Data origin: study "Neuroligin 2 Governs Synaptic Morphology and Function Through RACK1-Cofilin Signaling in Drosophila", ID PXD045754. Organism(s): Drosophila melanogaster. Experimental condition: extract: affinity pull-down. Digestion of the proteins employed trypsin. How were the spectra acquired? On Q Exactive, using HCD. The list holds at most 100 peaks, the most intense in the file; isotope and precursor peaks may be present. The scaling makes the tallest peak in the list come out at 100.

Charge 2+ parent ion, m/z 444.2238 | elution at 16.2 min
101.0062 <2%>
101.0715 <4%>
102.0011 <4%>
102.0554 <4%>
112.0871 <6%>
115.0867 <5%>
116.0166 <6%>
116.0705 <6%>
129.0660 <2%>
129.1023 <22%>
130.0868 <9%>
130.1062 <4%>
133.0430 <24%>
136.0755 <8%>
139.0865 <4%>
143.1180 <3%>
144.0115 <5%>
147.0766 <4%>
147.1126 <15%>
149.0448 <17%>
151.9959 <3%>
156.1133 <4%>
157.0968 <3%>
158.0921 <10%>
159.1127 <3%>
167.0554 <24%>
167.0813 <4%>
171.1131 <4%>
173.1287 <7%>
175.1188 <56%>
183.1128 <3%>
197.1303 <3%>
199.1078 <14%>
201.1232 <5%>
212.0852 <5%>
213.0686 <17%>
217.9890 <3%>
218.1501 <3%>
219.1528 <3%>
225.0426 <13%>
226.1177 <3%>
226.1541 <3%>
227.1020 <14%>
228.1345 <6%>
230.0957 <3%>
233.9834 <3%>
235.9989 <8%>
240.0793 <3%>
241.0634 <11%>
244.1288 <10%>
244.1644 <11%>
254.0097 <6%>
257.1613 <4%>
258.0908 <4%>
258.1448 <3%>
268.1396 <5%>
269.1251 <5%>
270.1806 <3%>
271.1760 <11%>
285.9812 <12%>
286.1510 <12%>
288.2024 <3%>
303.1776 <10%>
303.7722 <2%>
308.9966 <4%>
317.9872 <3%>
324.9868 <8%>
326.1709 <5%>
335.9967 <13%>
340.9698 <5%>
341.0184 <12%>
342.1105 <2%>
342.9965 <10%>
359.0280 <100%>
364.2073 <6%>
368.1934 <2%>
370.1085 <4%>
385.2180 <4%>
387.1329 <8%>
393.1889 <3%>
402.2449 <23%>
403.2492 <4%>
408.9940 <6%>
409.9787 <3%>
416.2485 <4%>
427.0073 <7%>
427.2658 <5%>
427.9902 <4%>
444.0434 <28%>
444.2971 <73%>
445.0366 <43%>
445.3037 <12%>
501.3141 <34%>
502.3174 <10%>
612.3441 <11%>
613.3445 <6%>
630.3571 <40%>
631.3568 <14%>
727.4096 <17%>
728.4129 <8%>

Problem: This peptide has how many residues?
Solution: It contains 7 residues.

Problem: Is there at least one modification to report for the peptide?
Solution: Yes, this peptide carries carbamidomethylation on C1.

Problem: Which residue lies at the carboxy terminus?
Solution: R, that is, arginine.

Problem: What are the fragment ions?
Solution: 101.0715 = immonium Q, 102.0554 = immonium E, 112.0871 = immonium R-NH3, 133.0430 = a1, 158.0921 = y1-NH3, 175.1188 = y1, 230.0957 = a2, 240.0793 = b2-H2O, 258.0908 = b2, 286.1510 = y2-NH3, 303.1776 = y2, 326.1709 = PEV internal, 364.2073 = y6++, 385.2180 = y3-NH3, 387.1329 = b3, 402.2449 = y3, 403.2492 = y3 isotope, 501.3141 = y4, 502.3174 = y4 isotope, 612.3441 = y5-H2O, 613.3445 = y5-H2O isotope, 630.3571 = y5, 631.3568 = y5 isotope, 727.4096 = y6, 728.4129 = y6 isotope

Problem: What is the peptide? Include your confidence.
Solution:
* C[Carbamidomethyl]PEVVQR - near certain

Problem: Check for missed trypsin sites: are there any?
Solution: Zero missed sites.

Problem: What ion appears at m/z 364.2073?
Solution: It is y6++ at m/z 364.2073: the last 6 residues (PEVVQR), charge 2+.

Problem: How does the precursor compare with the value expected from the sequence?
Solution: Calculated m/z: 444.2238; error: 0.0 ppm.

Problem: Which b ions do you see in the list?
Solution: b2 and b3.